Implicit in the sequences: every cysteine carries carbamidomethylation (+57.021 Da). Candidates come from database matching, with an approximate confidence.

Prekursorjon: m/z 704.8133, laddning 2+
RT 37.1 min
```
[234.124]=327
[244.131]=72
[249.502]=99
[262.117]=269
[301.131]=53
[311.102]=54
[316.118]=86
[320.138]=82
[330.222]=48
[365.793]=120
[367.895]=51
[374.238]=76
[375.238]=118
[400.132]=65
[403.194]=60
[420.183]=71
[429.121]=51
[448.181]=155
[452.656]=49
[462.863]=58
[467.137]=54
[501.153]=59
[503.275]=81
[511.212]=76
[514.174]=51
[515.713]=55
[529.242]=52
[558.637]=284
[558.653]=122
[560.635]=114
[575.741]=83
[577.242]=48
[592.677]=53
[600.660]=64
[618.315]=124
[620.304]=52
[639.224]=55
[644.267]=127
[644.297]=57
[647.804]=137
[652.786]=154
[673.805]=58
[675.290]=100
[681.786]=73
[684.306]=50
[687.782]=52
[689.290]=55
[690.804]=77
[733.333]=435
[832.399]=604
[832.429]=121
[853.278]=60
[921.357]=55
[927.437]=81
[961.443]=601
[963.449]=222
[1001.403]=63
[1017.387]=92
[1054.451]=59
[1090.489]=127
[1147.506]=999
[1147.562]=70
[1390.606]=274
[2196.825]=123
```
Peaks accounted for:
  234.12 a2
  262.12 b2
  301.13 b3-H2O
  374.24 y3
  420.18 a4
  448.18 b4
  503.28 y4
  733.33 y6
  832.40 y7
  961.44 y8
  1090.49 y9
  1147.51 y10
Plausible peptides: {"NFGEEVDDENLK": 0.99}
Mods: none
Formula: C59H89N15O25
Precursor error: -2.4 ppm
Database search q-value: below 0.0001
Protein match: Polyadenylate-binding protein (PABPC4, F6RN21)
Taxon: Bos taurus
Residues whose order the peaks leave open: N1-F2, N10-K12

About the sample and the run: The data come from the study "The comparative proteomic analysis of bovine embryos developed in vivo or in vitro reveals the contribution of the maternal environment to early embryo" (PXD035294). The material is from Bos taurus. The peptides come from proteins digested with trypsin. Instrument: timsTOF.